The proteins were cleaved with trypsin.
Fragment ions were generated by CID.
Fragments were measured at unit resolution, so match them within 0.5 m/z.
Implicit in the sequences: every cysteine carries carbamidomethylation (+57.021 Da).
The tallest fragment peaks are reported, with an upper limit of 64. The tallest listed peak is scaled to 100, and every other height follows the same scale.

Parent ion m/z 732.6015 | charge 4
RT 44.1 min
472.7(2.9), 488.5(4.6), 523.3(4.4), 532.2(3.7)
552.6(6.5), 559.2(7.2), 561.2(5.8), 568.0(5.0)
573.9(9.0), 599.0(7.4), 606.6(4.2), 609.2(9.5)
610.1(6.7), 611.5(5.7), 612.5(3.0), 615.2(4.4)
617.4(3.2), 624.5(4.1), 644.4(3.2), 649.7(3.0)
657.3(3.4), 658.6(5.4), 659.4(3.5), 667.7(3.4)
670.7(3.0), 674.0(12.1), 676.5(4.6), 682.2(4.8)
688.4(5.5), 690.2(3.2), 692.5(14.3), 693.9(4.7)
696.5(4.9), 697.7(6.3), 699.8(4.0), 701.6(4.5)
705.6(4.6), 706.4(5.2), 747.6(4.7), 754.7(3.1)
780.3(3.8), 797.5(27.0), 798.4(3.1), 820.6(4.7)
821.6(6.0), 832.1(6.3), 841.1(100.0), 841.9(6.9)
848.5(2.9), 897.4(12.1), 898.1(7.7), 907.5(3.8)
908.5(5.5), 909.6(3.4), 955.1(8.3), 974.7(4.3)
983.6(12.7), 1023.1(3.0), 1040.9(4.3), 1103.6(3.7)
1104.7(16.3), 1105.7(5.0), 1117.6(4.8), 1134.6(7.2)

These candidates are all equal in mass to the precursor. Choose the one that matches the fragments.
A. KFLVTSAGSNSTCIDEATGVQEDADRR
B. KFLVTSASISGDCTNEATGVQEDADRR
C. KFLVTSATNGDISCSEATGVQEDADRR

C fits best.

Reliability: 0.99
What each peak is:
mz,ion
573.9,y10(2+)
609.2,y11(2+)
674.0,y12(2+)
797.5,y14(2+)
841.1,y15(2+)
897.4,y16(2+)
955.1,y17(2+)
983.6,y18(2+)
488.5,b4
676.5,b6
747.6,b7
848.5,b8
1134.6,b11